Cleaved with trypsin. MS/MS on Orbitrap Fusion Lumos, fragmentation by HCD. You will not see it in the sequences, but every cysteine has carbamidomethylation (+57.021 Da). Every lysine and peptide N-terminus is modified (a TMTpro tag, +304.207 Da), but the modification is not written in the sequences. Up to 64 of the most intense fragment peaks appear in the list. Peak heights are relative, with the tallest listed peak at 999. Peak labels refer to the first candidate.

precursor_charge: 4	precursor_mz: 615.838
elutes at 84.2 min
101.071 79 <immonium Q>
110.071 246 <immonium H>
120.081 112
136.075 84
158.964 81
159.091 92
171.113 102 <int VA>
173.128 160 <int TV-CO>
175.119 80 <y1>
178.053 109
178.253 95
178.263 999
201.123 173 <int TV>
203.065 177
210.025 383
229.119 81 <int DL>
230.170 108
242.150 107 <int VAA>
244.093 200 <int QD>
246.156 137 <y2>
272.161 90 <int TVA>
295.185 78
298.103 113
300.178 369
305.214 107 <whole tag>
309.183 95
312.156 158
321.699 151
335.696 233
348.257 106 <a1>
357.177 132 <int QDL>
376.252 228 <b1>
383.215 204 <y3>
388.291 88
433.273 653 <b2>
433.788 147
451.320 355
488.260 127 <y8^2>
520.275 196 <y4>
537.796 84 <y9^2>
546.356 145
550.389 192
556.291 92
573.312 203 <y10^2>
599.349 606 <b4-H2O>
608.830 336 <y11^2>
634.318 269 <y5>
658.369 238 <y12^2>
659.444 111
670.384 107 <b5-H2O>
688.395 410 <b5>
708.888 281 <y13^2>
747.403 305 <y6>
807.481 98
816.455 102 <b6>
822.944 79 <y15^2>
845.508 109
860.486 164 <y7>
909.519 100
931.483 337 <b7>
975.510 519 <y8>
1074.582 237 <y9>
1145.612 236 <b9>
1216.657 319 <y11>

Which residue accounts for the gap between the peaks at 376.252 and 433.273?
A difference of 57.021 is observed; it matches glycine (G), residue mass 57.021.

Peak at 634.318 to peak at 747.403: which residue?
That is a gap of 113.085, so it matches leucine or isoleucine (L/I) (residue mass 113.084).

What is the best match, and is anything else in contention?
1. AGPSAQDLTVAAVDLLNHHAR (very high, 99%)

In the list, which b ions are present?
b1, b2, b5, b6, b7 and b9.

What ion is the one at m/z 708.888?
The peak at m/z 708.888 belongs to y13^2, i.e. the last 13 residues (TVAAVDLLNHHAR), charge 2+.